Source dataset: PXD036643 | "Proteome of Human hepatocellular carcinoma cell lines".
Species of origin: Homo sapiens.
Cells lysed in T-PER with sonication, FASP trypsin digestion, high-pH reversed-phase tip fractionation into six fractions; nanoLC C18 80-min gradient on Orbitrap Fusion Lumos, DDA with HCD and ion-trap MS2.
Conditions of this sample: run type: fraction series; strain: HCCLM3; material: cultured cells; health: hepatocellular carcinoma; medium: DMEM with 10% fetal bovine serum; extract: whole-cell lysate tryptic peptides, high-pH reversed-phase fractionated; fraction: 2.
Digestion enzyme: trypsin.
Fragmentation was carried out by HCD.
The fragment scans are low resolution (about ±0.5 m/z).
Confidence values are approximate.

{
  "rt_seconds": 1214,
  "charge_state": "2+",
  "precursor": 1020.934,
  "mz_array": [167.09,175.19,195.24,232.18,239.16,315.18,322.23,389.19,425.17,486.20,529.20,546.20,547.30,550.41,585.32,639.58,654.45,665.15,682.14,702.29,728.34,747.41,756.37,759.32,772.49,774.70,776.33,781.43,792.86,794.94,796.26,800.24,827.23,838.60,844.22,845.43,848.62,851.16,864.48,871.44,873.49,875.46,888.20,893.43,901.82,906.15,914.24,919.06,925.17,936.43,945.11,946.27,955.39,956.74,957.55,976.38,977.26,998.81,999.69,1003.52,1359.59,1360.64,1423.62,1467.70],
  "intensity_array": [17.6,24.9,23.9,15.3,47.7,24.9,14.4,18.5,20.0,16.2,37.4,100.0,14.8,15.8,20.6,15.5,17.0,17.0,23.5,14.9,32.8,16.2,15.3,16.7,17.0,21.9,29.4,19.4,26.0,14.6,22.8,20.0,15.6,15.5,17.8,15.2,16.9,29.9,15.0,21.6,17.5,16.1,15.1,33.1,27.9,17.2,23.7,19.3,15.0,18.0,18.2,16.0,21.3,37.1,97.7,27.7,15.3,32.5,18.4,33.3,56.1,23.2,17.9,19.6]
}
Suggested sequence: THTGERPYYC[+57.0215]TEPGC[+57.0215]GR
Estimated confidence: confident
Mods: carbamidomethylation on C10 and carbamidomethylation on C15
Elemental formula: C84H125N27O29S2
Theoretical neutral mass: 2039.8578 Da
Intensity explained: 30%
Bond coverage: 8 of 16
Species: Homo sapiens
Peak identities:
ion	m/z
y1	175.19
y2	232.18
b2	239.16
b3-18	322.23
y5-17	529.20
y5	546.20
y5 13C	547.30
y9^2	550.41
y7-17	759.32
y7	776.33
y15^2	901.82
y8	936.43
y11	1359.59
y11 13C	1360.64
a12	1467.70